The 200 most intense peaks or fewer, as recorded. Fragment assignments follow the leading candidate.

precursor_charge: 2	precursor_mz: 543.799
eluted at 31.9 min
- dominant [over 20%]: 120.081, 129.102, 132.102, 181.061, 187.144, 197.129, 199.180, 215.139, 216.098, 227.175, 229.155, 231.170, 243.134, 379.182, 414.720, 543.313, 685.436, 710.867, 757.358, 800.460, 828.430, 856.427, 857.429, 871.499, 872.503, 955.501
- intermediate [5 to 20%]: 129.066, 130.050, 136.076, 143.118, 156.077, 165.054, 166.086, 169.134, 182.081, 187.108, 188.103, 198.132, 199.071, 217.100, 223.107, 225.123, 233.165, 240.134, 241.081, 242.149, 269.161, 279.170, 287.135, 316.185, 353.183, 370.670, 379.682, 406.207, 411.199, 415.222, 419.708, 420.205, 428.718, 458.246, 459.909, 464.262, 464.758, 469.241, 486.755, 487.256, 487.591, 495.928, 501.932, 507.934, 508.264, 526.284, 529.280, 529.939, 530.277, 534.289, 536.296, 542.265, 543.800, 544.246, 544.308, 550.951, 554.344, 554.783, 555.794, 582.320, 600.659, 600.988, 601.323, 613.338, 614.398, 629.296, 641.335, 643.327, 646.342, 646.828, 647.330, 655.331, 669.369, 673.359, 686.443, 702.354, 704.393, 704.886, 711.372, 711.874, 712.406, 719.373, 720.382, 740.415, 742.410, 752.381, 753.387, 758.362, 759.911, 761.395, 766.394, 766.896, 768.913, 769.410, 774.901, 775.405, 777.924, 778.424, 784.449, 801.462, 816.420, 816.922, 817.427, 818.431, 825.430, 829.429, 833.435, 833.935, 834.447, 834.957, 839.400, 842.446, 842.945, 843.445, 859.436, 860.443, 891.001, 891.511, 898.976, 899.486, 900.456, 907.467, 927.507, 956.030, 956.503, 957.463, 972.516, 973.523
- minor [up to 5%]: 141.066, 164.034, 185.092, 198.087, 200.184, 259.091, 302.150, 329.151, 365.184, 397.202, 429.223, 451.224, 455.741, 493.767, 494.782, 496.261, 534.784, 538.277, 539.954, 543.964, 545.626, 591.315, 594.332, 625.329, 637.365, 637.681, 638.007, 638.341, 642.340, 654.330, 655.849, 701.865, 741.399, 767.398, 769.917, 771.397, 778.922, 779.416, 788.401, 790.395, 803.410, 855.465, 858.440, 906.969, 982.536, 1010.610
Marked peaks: [(132.10, "y1+"), (188.10, "a2+"), (198.09, "b2-H2O+"), (199.07, "b2-NH3+"), (216.10, "b2+"), (217.10, "b2+ isotope"), (231.17, "y2+"), (287.14, "b3+"), (370.67, "b7-NH3++"), (379.18, "b7++"), (379.68, "b7++ isotope"), (419.71, "b8-H2O++"), (420.21, "b8-NH3++"), (428.72, "b8++"), (429.22, "b8++ isotope"), (543.80, "parent++"), (614.40, "y5+"), (629.30, "b6+"), (685.44, "y6+"), (686.44, "y6+ isotope"), (757.36, "b7+"), (758.36, "b7+ isotope"), (800.46, "y7+"), (801.46, "y7+ isotope"), (828.43, "a8+"), (829.43, "a8+ isotope"), (839.40, "b8-NH3+"), (856.43, "b8+"), (857.43, "b8+ isotope"), (871.50, "y8+"), (872.50, "y8+ isotope"), (927.51, "a9+"), (955.50, "b9+"), (956.50, "b9+ isotope"), (982.54, "y9-NH3+")]
ID: SQADARQVVL
Confidence: 99%
Modifications: none
Molecular formula: C45H79N15O16
Calculated monoisotopic mass: 1085.5829 Da
Cleavages seen: 8 of 9
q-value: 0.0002
From protein: Guanine nucleotide-binding protein-like 3 (GNL3, Q9BVP2)
Organism: Homo sapiens
Order taken from the database: S1-Q2

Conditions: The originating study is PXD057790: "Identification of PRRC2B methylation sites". Biological source: Homo sapiens. The study asks whether arginines in the RG-rich regions of the human RNA-binding protein PRRC2B are methylated. HA-tagged PRRC2B was immunoprecipitated from transfected HEK 293T cells, digested with chymotrypsin and analysed by LC-MS/MS to map methylated arginines. The sample: strain: HEK 293T; extract: chymotrypsin digest. The peptides result from digestion with chymotrypsin. Mass spectrometer Q Exactive, fragmentation HCD.